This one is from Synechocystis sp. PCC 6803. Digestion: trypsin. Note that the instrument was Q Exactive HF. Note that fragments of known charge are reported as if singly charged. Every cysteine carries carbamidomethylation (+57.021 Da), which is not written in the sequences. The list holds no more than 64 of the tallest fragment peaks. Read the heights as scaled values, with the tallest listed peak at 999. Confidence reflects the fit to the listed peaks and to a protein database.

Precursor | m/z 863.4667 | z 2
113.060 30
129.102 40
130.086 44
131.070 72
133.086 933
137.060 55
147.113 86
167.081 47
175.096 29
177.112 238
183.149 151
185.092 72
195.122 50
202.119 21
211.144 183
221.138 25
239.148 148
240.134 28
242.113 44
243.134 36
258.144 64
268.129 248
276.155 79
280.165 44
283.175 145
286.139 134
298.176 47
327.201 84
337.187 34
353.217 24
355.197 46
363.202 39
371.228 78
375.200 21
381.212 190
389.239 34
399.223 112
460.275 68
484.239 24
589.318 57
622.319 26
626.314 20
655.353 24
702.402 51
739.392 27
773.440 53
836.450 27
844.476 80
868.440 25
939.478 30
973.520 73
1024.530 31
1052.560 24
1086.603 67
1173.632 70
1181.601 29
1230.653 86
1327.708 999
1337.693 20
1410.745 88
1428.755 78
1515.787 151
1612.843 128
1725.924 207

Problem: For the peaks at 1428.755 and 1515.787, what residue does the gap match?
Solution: The interval measures 87.032 and matches serine (S), residue mass 87.032.

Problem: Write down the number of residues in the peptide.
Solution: 17 residues.

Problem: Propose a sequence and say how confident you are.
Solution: IPSTPGSLEAALEALEK (99%)

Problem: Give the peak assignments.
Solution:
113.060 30 ?
129.102 40 y1-H2O+
130.086 44 y1-NH3+
131.070 72 ?
133.086 933 ?
137.060 55 ?
147.113 86 y1+
167.081 47 int(PS-H2O)
175.096 29 ?
177.112 238 ?
183.149 151 a2+
185.092 72 int(PS)
195.122 50 ?
202.119 21 ?
211.144 183 b2+
221.138 25 ?
239.148 148 ?
240.134 28 ?
242.113 44 int(PGS)
243.134 36 int(LE)
258.144 64 y2-H2O+
268.129 248 int(PST-H2O)
276.155 79 y2+
280.165 44 b3-H2O+
283.175 145 ?
286.139 134 int(PST)
298.176 47 b3+
327.201 84 ?
337.187 34 ?
353.217 24 ?
355.197 46 int(PGSL)
363.202 39 ?
371.228 78 y3-H2O+
375.200 21 ?
381.212 190 b4-H2O+
389.239 34 y3+
399.223 112 b4+
460.275 68 y4+
484.239 24 int(PGSLE)
589.318 57 y5+
622.319 26 b7-H2O+
626.314 20 ?
655.353 24 y13-H2O++
702.402 51 y6+
739.392 27 ?
773.440 53 y7+
836.450 27 ?
844.476 80 y8+
868.440 25 ?
939.478 30 ?
973.520 73 y9+
1024.530 31 b11+
1052.560 24 ?
1086.603 67 y10+
1173.632 70 y11+
1181.601 29 ?
1230.653 86 y12+
1327.708 999 y13+
1337.693 20 b14+
1410.745 88 y14-H2O+
1428.755 78 y14+
1515.787 151 y15+
1612.843 128 y16+
1725.924 207 p+

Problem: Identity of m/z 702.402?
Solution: The m/z 702.402 peak is y6+, meaning the last 6 residues (LEALEK), charge 1+.

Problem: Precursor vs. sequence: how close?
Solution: The calculated m/z equals 863.4671; accordingly, the error equals -0.5 ppm.